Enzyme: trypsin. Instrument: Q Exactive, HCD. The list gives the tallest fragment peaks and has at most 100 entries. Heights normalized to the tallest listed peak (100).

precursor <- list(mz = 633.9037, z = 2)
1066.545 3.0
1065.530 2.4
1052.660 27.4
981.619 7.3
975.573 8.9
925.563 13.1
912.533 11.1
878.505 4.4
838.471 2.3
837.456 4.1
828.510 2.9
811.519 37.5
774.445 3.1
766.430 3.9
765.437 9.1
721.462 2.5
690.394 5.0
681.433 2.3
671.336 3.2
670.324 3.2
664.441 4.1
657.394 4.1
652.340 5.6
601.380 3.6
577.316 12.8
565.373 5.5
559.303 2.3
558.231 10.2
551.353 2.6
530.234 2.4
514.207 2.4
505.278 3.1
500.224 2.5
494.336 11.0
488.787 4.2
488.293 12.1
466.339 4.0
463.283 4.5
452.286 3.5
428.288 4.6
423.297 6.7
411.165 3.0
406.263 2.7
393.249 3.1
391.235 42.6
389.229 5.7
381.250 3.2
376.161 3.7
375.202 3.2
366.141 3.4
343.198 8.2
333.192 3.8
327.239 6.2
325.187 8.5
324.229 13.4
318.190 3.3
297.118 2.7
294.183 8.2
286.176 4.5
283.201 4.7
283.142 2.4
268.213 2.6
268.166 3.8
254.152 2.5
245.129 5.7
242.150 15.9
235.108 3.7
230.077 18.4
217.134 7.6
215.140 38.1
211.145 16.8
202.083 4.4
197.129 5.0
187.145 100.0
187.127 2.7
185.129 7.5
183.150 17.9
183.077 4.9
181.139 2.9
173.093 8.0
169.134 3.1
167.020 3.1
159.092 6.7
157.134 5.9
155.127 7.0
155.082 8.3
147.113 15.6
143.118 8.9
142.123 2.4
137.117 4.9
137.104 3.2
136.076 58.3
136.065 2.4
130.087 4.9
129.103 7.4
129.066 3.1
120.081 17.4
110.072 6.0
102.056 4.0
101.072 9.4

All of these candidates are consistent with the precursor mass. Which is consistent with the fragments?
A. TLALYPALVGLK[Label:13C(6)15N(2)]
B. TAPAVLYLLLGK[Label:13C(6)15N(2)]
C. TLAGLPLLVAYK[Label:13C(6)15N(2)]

Option C. Matched b and y fragment ions: 6 for A, 2 for B and 12 for C.

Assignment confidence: fairly high
Labelled peaks:
| m/z | ion |
|---|---|
| 136.076 | Imm-Y |
| 137.117 | y1-H2O |
| 155.127 | y1 |
| 187.145 | a2 |
| 197.129 | b2-H2O |
| 215.140 | b2 |
| 242.150 | int. LAG |
| 268.166 | b3-H2O |
| 286.176 | b3 |
| 318.190 | y2 |
| 324.229 | int. LPL |
| 325.187 | b4-H2O |
| 343.198 | b4 |
| 381.250 | int. GLPL |
| 389.229 | y3 |
| 406.263 | y7(2+) |
| 423.297 | int. PLLV |
| 488.293 | y4 |
| 494.336 | int. PLLVA |
| 601.380 | y5 |
| 657.394 | int. PLLVAY |
| 811.519 | y7 |
| 981.619 | y9 |
| 1052.660 | y10 |